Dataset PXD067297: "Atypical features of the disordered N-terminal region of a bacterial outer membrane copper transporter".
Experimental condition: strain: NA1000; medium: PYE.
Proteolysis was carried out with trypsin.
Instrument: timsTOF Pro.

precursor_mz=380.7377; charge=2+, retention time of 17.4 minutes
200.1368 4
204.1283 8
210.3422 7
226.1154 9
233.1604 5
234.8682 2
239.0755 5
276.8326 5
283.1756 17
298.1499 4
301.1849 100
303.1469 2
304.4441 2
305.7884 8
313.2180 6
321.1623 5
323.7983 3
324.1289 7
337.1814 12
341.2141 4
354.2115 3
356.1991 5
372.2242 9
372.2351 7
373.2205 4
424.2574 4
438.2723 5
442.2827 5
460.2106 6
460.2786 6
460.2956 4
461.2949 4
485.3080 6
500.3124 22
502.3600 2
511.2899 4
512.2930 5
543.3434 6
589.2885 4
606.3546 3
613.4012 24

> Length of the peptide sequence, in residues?
Its length is 7 residues.

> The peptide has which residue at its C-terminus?
Lysine, written K.

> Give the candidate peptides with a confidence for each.
FLKAPGK
Confidence: firm, 98%

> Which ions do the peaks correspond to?
200.1368 [internal KA]; 233.1604 [a2]; 283.1756 [y3-18]; 301.1849 [y3]; 354.2115 [y4-18]; 372.2242 [y4]; 442.2827 [b4-18]; 460.2956 [b4]; 500.3124 [y5]; 613.4012 [y6]

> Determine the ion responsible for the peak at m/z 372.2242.
The annotation at m/z 372.2242 is y4, which stands for the last 4 residues (APGK), charge 1+.

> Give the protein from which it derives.
Cytochrome c2 (CCNA_03030, A0A0H3CC26), residues 137 to 143.